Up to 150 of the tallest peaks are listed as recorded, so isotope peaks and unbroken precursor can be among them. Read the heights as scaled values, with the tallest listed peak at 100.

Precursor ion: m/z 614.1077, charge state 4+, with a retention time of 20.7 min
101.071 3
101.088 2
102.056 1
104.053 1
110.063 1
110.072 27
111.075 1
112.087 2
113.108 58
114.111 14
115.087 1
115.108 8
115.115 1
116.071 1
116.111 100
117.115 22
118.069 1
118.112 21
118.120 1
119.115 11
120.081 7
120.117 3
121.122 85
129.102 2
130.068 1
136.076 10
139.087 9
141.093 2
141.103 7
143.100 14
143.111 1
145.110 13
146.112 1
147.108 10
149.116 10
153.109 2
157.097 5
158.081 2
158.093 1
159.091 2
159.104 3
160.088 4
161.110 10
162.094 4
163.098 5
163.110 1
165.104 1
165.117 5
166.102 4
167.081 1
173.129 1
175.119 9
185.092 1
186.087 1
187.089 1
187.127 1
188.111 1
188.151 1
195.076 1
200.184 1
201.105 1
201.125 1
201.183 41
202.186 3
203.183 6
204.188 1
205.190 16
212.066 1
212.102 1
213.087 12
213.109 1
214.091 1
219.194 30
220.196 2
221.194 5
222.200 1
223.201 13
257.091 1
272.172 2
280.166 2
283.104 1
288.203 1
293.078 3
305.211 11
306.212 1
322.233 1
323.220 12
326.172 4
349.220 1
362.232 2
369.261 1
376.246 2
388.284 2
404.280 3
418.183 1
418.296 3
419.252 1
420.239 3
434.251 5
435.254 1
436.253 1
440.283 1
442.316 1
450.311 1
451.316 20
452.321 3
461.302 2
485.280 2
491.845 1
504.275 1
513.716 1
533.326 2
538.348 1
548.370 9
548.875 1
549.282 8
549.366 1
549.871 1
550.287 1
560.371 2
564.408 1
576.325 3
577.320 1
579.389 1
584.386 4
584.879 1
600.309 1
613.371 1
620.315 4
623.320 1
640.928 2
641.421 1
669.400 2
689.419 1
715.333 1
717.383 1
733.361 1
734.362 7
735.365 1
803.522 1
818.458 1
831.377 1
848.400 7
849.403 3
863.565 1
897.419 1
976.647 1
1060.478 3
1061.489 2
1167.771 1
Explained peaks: [(102.056, "imm(E)"), (113.108, "tag reporter"), (114.111, "tag reporter"), (115.108, "tag reporter"), (115.115, "tag reporter"), (116.111, "tag reporter"), (117.115, "tag reporter"), (118.112, "tag reporter"), (118.120, "tag reporter"), (119.115, "tag reporter"), (120.117, "tag reporter"), (121.122, "tag reporter"), (305.211, "intact tag"), (306.212, "intact tag 13C"), (434.251, "b1"), (435.254, "b1 13C"), (442.316, "y2(2+)"), (451.316, "y1"), (452.321, "y1 13C"), (491.845, "y3(2+)"), (549.282, "b2"), (550.287, "b2 13C"), (584.386, "y5(2+)"), (620.315, "b3"), (640.928, "y6(2+)"), (734.362, "b4"), (735.365, "b4 13C"), (803.522, "y9(2+)"), (831.377, "b5-NH3"), (848.400, "b5"), (849.403, "b5 13C"), (1060.478, "b7"), (1061.489, "b7 13C"), (1167.771, "y5")]
Peptide: (+304.21)-EDANNPDILANVK(+304.21)K(+304.21) (fairly confident)
Modified residues: an iTRAQ 8-plex tag on the N-terminus, an iTRAQ 8-plex tag on K13 and an iTRAQ 8-plex tag on K14 | Chemical formula: C86[13C]21H181N28[15N]3O33 | Monoisotopic mass: 2452.4054 Da | Mass error: -1.5 ppm | Share of listed intensity explained: 50% | Protein match: Heteroous nuclear ribonucleoprotein A0 (A0A3Q1ECW1) | Location: 92-105 | Taxon: Acanthochromis polyacanthus | Order not fixed by the main ion series: P6-D7, A10-N11

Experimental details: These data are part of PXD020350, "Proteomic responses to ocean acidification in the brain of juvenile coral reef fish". This one is from Acanthochromis polyacanthus. The sample: material: whole brain; time: juvenile, 5 weeks old; extract: protein, tryptic peptides, SCX fractionated; mixed channels: control and elevated CO2 (short-term, long-term, inter-generational) for sensitive and tolerant parental phenotypes. The protein sample was treated with trypsin for digestion. Acquisition was done on Q Exactive HF.